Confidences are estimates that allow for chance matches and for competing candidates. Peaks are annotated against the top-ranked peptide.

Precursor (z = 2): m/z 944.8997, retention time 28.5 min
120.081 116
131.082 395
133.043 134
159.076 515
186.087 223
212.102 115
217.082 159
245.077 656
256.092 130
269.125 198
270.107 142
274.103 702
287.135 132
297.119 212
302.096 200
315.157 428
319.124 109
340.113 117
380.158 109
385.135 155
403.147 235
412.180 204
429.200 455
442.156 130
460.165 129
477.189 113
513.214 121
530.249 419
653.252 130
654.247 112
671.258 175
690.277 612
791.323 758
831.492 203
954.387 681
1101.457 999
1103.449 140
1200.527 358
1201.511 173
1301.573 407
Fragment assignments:
120.081,F immonium
131.082,a2
133.043,C(cam) immonium
159.076,b2
186.087,GQ internal
217.082,DE-CO internal
245.077,DE internal
256.092,b3-H2O
269.125,GQT-H2O internal
274.103,b3
287.135,GQT internal
302.096,DEG internal
315.157,y2
385.135,b4-H2O
403.147,b4
429.200,y3
442.156,b5-H2O
460.165,b5
530.249,y4
671.258,b7-H2O
690.277,y5
791.323,y6
954.387,y7
1101.457,y8
1200.527,y9
1301.573,y10
Proposed peptides:
1. SADEGQTVFYTC(+57.02)TNC(+57.02)K(+8.01), probability 99%
Formula: C71[13C]6H117N19[15N]2O30S2 | Precursor mass error: -0.5 ppm | Explained intensity: 83% | Bonds covered: 13 of 15 | Organism: Homo sapiens | Measured neutral mass: 1887.785 Da

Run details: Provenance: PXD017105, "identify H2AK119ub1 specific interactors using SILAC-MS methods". The analysed material came from Homo sapiens. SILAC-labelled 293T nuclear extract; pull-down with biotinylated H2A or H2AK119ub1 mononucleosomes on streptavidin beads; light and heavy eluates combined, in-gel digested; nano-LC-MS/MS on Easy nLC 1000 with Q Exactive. Sample conditions: strain: HEK293T; material: nuclear extract pull-down; extract: mononucleosome pull-down, in-gel digest; bait: H2AK119ub1 mononucleosome and unmodified H2A mononucleosome mixed. Digestion enzyme: trypsin. The peptide ions were fragmented by HCD; the mass spectrometer was Q Exactive.